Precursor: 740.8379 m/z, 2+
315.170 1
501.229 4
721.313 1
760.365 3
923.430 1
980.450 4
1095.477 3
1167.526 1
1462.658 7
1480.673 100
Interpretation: GKEADGYQNAGASGR
P(correct): 90%
PTMs: none; Monoisotopic mass: 1479.6702 Da; Precursor error: -6.1 ppm; Bond coverage: 4 of 14; Species: Caulobacter vibrioides; Neutral mass: 1479.661 Da
Marked peaks:
- b5+, 501.229
- b7+, 721.313
- y8+, 760.365
- y9+, 923.430
- y10+, 980.450
- y11+, 1095.477
- precursor+, 1480.673

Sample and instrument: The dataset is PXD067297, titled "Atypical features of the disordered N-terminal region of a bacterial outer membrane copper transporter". Sample from Caulobacter vibrioides NA1000. Sample conditions: strain: NA1000; medium: PYE. Digested with trypsin. The peptides were measured on timsTOF Pro.